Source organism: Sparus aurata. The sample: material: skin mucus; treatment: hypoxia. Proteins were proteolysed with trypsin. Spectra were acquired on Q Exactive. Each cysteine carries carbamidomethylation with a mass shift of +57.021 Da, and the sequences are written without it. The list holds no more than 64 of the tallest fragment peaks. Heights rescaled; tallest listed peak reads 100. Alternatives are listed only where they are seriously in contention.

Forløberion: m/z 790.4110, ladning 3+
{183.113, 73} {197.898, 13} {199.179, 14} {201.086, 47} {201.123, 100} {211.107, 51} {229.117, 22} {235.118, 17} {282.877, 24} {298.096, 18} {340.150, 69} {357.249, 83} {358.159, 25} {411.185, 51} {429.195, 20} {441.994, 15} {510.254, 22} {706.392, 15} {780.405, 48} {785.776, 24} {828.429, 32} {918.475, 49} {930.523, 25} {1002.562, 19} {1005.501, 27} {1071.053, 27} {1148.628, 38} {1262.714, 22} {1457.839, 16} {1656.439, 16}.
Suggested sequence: EVEAVVSPHCIFASNTSALPIK [0.90]
Chemical formula: C105H169N27O33S
Mass error: +0.6 ppm
Intensity explained: 63%
Backbone bonds with an ion: 7 of 21
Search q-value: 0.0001
Source protein: Trifunctional enzyme subunit alpha, mitochondrial (HADHA, A0A671Z208)
Residues: 461-482
Species: Sparus aurata
Order not fixed by the main ion series: E1-V2, V5-S7, P8-I11, F12-A13, S14-L19, P20-K22
Fragment assignments: 201.12 -> a2+; 357.25 -> y3+; 340.15 -> b3-H2O+; 211.11 -> b2-H2O+; 411.19 -> b4-H2O+; 201.09 -> int EA; 1148.63 -> y11+; 828.43 -> y15++; 1071.05 -> y20++; 930.52 -> y9+; 358.16 -> b3+; 229.12 -> b2+; 510.25 -> b5-H2O+; 429.20 -> b4+; 298.10 -> int HC; 235.12 -> int PH